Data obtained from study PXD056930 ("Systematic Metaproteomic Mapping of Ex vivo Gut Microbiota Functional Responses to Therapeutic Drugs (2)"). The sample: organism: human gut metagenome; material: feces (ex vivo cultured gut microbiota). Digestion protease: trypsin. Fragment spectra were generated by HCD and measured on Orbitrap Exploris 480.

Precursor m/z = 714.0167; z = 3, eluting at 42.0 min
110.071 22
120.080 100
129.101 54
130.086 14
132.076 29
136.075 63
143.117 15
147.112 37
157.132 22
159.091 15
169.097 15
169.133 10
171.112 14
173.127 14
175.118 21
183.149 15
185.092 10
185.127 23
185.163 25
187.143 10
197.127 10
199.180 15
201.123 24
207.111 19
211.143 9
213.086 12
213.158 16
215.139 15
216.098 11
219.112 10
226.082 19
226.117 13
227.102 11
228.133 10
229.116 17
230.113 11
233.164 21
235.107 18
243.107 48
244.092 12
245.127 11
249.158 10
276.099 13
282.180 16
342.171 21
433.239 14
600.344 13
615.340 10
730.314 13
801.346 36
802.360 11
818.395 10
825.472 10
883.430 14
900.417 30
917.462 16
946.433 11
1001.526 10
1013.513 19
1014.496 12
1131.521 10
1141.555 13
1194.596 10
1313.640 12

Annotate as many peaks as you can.
147.112: y1+ +K
730.314: y6+
801.346: y7+ +A
900.417: y8+ +V
1013.513: y9+ +L
1141.555: y10+ +Q
1313.640: y12+ +TA
243.107: b2+ +NQ
342.171: b3+ +V
129.101: y1-H2O+
130.086: y1-NH3+
1194.596: y11-H2O+
226.082: b2-NH3+
110.071: imm H

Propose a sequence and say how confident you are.
NQVIDQETAQLVAEEMGHK, probability 0.99

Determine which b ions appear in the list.
b2 and b3.